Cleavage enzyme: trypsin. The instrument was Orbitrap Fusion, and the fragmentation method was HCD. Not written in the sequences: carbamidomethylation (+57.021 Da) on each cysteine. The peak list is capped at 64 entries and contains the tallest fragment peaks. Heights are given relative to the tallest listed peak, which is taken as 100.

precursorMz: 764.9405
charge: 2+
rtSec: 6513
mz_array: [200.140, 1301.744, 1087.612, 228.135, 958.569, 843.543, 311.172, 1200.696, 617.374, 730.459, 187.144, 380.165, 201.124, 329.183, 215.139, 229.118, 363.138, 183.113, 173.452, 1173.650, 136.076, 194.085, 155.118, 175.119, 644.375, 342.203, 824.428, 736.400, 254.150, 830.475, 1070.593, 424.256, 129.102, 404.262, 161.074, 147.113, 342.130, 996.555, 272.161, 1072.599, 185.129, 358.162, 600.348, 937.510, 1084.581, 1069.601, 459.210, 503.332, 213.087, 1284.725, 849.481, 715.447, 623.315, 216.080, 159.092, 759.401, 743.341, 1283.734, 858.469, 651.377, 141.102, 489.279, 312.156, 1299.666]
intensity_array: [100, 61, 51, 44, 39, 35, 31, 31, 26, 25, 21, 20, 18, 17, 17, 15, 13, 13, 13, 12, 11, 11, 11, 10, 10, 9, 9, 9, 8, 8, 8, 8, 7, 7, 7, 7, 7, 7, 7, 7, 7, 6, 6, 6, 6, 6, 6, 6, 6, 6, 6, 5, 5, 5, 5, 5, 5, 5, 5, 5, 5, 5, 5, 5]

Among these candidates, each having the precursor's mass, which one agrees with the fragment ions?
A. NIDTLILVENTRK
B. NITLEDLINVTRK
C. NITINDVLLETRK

B, which is NITLEDLINVTRK. Ion matches (b and y): 5 for A, 13 for B and 9 for C.

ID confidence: 99%
Interpreted peaks: y1-H2O (129.10), y1 (147.11), int(VT-H2O) (183.11), int(IT-CO) (187.14), a2 (200.14), int(VT) (201.12), int(IT) (215.14), b2 (228.14), int(DL) (229.12), b3-H2O (311.17), b3-NH3 (312.16), b3 (329.18), int(DLI) (342.20), int(LED) (358.16), y3 (404.26), b4-H2O (424.26), int(TLED) (459.21), y4 (503.33), y5-NH3 (600.35), y5 (617.37), y11^2 (651.38), y6 (730.46), y7 (843.54), y8 (958.57), y9-H2O (1069.60), y9-NH3 (1070.59), y9 (1087.61), y10 (1200.70), y11-H2O (1283.73), y11-NH3 (1284.73), y11 (1301.74)